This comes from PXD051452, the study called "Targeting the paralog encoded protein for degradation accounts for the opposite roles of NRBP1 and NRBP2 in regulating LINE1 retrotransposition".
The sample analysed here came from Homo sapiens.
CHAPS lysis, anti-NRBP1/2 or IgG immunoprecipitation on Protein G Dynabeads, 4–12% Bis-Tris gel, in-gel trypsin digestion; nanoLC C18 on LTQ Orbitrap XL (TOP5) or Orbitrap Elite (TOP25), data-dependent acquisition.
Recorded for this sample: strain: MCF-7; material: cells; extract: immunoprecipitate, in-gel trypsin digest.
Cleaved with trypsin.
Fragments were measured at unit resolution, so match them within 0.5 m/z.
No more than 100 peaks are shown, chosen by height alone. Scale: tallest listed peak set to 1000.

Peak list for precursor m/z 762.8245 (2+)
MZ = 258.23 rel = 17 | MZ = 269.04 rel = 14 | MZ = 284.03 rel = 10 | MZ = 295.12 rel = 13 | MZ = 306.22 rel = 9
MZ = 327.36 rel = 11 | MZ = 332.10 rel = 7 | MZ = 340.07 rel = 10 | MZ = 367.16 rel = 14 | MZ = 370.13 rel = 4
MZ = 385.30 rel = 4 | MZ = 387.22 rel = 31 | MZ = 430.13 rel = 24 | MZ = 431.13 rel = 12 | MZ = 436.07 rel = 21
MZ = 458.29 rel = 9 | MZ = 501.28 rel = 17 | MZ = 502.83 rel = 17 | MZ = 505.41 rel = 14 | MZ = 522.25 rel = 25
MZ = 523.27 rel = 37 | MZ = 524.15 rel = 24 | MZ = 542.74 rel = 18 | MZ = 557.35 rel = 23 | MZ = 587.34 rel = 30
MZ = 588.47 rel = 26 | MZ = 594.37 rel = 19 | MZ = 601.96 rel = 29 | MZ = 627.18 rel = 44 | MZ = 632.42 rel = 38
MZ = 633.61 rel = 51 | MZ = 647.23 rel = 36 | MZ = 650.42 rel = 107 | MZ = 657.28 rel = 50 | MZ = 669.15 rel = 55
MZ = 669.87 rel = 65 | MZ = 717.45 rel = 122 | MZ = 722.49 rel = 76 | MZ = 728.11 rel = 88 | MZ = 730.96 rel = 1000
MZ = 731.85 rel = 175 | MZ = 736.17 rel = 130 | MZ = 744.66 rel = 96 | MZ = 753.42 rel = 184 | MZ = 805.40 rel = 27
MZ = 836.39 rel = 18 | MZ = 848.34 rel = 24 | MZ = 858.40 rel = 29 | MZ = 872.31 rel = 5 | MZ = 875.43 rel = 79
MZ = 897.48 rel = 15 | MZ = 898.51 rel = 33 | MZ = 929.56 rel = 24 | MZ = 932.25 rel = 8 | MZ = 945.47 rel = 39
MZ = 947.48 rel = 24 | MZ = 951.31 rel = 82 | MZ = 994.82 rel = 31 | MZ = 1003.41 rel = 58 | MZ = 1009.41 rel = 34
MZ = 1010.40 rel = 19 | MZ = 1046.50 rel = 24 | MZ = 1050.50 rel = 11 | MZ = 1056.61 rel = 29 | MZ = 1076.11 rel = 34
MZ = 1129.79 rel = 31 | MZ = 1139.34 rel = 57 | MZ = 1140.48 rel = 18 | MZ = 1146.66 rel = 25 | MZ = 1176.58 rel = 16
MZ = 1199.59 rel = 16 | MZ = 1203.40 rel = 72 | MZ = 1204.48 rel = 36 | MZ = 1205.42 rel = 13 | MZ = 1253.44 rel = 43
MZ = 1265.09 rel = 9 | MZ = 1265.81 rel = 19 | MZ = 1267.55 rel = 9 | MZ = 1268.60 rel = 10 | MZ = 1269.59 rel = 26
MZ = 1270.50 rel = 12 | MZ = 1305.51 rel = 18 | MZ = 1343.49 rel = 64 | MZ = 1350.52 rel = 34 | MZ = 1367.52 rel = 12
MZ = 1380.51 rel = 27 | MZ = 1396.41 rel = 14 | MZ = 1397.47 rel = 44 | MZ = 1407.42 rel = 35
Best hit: KEEEC[Carbamidomethyl]QAGAAEM[Oxidation]R
Reliability: 99%
Modifications: carbamidomethylation on C5 and oxidation on M12; Calculated mass: 1523.6344 Da; Bonds covered: 6 of 12; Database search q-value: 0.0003; Protein match: CDK5 regulatory subunit-associated protein 3 (CDK5RAP3, Q96JB5); Location: 146-158
Fragment assignments:
522.25 → y4
650.42 → y6
1009.41 → y9
387.22 → b3
875.43 → b7
1003.41 → b9
1203.40 → b11
1350.52 → b12
632.42 → y6-H2O
858.40 → b7-NH3
1056.61 → b10-H2O
1046.50 → a10
753.42 → precursor-H2O++
1010.40 → y9 isotope
1204.48 → b11 isotope